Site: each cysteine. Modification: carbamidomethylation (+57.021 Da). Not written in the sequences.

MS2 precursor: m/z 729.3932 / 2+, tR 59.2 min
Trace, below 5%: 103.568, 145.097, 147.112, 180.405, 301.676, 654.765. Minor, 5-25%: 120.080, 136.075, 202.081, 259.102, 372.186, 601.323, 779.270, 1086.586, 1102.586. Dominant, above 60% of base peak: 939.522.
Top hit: NSGLFPAVAPTVER
Certainty: good, 90%
Mods: none
Molecular formula: C65H104N18O20
Monoisotopic mass: 1456.7674 Da
Error: +3.0 ppm
Backbone bonds with an ion: 5 of 13
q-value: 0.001
Protein's organism: Paramecium tetraurelia
Labelled peaks: 120.080 -> Imm-F | 202.081 -> b2 | 259.102 -> b3 | 372.186 -> b4 | 601.323 -> y5 | 939.522 -> y9 | 1086.586 -> y10

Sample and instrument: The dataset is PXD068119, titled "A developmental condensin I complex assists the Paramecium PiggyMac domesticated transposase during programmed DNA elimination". Organism: Paramecium tetraurelia. The digest was prepared with trypsin. Instrument of acquisition: timsTOF Pro 2.